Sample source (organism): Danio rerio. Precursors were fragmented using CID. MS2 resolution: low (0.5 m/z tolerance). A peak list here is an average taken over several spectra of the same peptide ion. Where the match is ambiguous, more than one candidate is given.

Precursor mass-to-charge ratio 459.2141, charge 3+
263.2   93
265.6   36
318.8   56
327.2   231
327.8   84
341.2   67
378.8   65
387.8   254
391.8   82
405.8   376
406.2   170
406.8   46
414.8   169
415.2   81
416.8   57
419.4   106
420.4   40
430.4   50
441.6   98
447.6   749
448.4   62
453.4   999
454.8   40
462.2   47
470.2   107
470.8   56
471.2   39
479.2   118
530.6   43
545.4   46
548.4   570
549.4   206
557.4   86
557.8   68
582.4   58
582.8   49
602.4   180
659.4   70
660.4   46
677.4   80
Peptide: KDWDGPEERPF
Estimated confidence: secure, 99%
Chemical formula: C62H86N16O20
Monoisotopic mass: 1374.6204 Da
Explained intensity: 59%
Backbone bonds with an ion: 7 of 10
Matched peaks: 263.2: y2 | 387.8: y6 2+ | 405.8: b7-H2O 2+ | 414.8: b7 2+ | 419.4: y3 | 420.4: y3 iso1 | 430.4: b3 | 453.4: precursor-H2O 3+ | 479.2: b8 2+ | 545.4: b4 | 548.4: y4 | 549.4: y4 iso1 | 557.4: b9 2+ | 602.4: b5 | 659.4: y5-H2O | 677.4: y5